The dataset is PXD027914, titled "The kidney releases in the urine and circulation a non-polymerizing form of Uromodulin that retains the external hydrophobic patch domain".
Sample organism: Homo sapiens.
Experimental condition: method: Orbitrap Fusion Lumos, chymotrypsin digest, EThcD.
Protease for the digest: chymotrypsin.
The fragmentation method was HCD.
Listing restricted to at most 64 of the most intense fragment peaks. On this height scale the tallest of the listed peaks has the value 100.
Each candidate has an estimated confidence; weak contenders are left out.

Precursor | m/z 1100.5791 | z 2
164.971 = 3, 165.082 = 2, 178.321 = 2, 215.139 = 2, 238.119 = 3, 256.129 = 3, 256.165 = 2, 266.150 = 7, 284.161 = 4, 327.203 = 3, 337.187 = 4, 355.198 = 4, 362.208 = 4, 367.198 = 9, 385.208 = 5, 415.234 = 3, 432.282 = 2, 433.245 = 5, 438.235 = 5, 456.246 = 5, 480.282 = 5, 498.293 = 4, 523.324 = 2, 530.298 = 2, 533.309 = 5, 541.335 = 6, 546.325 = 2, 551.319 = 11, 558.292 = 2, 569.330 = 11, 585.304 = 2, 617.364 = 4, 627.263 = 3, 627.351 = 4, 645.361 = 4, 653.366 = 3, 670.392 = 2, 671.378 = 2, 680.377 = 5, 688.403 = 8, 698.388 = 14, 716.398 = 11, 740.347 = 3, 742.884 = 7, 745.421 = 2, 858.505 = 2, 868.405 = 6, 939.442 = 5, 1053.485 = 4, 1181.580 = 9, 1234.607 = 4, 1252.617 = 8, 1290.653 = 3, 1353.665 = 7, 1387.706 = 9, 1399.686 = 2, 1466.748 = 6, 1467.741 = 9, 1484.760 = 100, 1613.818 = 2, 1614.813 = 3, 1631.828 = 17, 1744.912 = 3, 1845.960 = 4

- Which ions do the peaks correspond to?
  432.28 is y_4 | 546.33 is y_5 | 617.36 is y_6 | 745.42 is y_7 | 858.51 is y_8 | 1290.65 is y_12 | 1387.71 is y_13 | 1484.76 is y_14 | 742.88 is y_14^2 | 1631.83 is y_15 | 1744.91 is y_16 | 1845.96 is y_17 | 256.13 is b_3 | 355.20 is b_4 | 456.25 is b_5 | 569.33 is b_6 | 716.40 is b_7 | 215.14 is y_2-H2O | 1466.75 is y_14-H2O | 1467.74 is y_14-NH3 | 1613.82 is y_15-H2O | 1614.81 is y_15-NH3 | 238.12 is b_3-H2O | 337.19 is b_4-H2O | 438.24 is b_5-H2O | 551.32 is b_6-H2O | 698.39 is b_7-H2O | 327.20 is a_4 | 541.34 is a_6 | 688.40 is a_7 | 266.15 is int(PSV-H2O) | 284.16 is int(PSV) | 362.21 is int(TLF) | 385.21 is int(PSVT) | 498.29 is int(PSVTL) | 627.26 is int(PPSSEE) | 645.36 is int(PSVTLF)

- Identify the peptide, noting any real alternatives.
  APSVTLFPPSSEELQANKATL (99%)